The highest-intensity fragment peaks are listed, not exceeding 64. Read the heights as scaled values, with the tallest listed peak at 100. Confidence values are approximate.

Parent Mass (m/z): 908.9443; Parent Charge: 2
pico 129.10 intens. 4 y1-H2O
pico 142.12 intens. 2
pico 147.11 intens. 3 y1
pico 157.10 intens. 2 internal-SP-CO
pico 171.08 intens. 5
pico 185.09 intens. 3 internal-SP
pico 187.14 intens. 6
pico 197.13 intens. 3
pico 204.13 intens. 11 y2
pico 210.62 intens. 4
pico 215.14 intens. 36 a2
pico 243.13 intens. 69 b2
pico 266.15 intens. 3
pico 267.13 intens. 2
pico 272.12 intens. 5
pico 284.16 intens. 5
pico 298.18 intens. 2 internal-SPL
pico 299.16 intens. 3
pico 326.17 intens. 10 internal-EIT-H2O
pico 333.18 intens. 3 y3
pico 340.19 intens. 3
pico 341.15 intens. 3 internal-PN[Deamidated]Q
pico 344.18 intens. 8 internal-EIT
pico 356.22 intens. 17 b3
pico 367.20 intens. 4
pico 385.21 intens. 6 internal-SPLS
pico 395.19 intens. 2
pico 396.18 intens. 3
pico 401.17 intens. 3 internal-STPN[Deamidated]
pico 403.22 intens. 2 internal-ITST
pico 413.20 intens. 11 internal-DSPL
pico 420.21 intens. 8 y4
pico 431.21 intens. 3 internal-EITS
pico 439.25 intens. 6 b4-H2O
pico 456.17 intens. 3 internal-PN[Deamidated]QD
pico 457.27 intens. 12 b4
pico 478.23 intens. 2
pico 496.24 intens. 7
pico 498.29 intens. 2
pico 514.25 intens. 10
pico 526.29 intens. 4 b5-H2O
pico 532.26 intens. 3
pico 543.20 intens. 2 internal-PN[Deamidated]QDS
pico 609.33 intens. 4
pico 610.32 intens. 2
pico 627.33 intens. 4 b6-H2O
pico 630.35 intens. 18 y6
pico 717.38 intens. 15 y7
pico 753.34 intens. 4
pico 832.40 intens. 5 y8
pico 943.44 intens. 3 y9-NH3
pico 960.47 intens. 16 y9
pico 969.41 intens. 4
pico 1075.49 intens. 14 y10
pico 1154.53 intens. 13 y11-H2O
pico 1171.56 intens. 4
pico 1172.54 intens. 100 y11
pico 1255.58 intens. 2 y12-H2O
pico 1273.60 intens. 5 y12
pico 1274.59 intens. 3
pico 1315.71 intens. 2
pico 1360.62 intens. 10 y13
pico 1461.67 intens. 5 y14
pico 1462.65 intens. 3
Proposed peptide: LEITSTPN[Deamidated]QDSPLSEGK - 98%
Modified residues: deamidation on N8
Formula: C76H125N19O32
Mass error: +0.1 ppm
Cleavages seen: 14 of 16
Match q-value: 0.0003
Organism: Bacillus subtilis
Precursor neutral mass: 1815.874 Da

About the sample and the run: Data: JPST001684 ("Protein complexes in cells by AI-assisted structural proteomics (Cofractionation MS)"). The biological material was derived from Bacillus subtilis subsp. subtilis str. 168. Digested with trypsin. Mass spectrometer: Q Exactive.